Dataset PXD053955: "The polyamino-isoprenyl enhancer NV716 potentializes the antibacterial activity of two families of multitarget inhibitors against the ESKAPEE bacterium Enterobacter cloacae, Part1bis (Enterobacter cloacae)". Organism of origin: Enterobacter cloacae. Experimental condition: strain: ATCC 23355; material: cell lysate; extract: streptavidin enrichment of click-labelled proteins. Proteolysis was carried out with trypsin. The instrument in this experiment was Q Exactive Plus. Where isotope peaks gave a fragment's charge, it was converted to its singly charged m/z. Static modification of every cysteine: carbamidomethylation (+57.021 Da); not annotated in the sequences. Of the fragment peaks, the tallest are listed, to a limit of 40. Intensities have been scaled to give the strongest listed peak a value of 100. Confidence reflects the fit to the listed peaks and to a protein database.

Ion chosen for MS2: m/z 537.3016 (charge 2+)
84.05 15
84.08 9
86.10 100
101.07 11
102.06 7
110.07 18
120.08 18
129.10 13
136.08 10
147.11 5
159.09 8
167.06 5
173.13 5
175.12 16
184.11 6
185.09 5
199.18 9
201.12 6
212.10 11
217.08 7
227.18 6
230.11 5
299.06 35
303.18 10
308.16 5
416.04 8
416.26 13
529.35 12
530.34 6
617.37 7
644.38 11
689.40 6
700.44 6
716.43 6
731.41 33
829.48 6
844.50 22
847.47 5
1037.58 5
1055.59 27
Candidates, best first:
1. QTISDIIAGR, high
Molecular formula: C45H80N14O16
Calculated mass: 1072.5877 Da
Precursor error: +0.9 ppm
Bonds covered: 7 of 9
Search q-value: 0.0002
Measured neutral mass: 1072.589 Da
Residues whose order the peaks leave open: Q1-T2, A8-G9
Interpreted peaks: 84.05 immonium Q-NH3 | 86.10 immonium L/I | 101.07 a1 | 173.13 internal IS-CO | 175.12 y1 | 199.18 internal II-CO | 201.12 internal IS | 212.10 b2-H2O | 227.18 internal II | 230.11 b2 | 303.18 y3 | 416.26 y4 | 529.35 y5 | 644.38 y6 | 731.41 y7 | 844.50 y8